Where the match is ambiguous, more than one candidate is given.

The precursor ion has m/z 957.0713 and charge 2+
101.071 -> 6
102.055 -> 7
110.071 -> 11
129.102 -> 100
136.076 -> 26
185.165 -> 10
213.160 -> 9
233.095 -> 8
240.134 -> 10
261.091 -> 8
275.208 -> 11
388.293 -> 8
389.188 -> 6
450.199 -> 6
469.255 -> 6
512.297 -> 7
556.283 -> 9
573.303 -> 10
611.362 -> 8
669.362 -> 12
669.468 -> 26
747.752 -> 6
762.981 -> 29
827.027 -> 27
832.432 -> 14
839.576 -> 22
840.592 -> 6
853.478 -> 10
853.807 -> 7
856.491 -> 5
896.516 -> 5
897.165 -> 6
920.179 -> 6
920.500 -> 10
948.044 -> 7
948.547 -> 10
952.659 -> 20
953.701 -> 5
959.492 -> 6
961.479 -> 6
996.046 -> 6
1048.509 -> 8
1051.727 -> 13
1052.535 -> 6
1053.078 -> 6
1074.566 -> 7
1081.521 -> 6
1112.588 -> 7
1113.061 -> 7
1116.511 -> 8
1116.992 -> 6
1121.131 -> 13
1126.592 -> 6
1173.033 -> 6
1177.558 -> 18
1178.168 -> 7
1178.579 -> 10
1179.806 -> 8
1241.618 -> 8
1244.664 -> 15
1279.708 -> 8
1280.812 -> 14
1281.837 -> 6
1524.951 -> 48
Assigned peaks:
101.071 imm(Q)
102.055 imm(E)
129.102 y(1)-H2O+
233.095 a(2)+
261.091 b(2)+
275.208 y(2)+
388.293 y(3)+
389.188 b(3)+
573.303 PFTQV internal
669.468 y(6)+
762.981 y(14)++
827.027 y(15)++
839.576 y(8)+
948.547 parent-NH3++
952.659 y(9)+
961.479 b(8)+
1051.727 y(10)+
1074.566 b(9)+
1244.664 b(11)+
1524.951 y(14)+
Best match: MEKPFTQVLGLPALLKK
Confidence: firm
Error: +3.2 ppm
Neutral mass: 1912.128 Da
Probably co-isolated: IVVGKPIPFSQLGQYDSDEAIVSHLR (3+, m/z 956.85): b(2)+ 213.160, y(4)+ 512.297, y(5)+ 611.362, y(10)+ 1126.592, y(11)+ 1241.618

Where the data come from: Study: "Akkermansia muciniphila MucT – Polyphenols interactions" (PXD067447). Organism: Akkermansia muciniphila ATCC BAA-835. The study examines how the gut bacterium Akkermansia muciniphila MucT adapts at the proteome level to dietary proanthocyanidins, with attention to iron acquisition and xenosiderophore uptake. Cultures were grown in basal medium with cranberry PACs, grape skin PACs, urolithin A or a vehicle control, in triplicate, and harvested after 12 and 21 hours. Conditions of this sample: strain: MucT (ATCC BAA-835); material: cells; medium: basal medium; treatment: vehicle control; time: 21 h. Protease used: trypsin. Fragment spectra were generated by HCD and measured on Orbitrap Exploris 480.